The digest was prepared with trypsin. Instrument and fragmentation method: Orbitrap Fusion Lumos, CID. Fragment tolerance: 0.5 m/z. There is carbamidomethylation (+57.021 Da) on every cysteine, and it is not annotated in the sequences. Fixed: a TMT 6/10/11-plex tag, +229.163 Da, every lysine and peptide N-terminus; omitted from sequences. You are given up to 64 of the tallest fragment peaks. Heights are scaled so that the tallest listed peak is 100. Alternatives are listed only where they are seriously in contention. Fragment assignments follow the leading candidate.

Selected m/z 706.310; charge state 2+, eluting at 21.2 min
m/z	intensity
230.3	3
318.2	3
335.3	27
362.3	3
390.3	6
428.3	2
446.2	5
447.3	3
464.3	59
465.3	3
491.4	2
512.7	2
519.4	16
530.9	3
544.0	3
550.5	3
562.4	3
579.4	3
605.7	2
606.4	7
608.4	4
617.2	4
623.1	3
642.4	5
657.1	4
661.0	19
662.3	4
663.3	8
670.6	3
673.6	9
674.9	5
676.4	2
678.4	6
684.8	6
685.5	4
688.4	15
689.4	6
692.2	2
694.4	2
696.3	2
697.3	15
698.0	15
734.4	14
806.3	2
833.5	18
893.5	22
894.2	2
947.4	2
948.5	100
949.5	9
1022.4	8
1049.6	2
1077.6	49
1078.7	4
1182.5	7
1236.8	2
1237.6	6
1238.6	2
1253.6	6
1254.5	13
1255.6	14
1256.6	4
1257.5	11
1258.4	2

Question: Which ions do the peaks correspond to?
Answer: {"335.3": "y(2) +CR", "464.3": "y(3) +E", "579.4": "y(4) +D", "678.4": "y(5) +V", "806.3": "y(6) +Q", "893.5": "y(7) +S", "1022.4": "y(8) +E", "390.3": "b(1) +C", "519.4": "b(2) +E", "606.4": "b(3) +S", "734.4": "b(4) +Q", "833.5": "b(5) +V", "948.5": "b(6) +D", "1077.6": "b(7) +E", "1237.6": "b(8) +C", "318.2": "y(2)-NH3", "446.2": "y(3)-H2O", "362.3": "a(1)", "491.4": "a(2)", "697.3": "precursor-H2O 2+", "465.3": "y(3) isotope", "949.5": "b(6) isotope", "1078.7": "b(7) isotope", "1238.6": "b(8) isotope"}

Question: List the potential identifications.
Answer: CESQVDECR, 0.99

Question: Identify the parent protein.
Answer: Neurogenic locus notch homolog protein 3 (NOTCH3, Q9UM47), residues 579 to 587.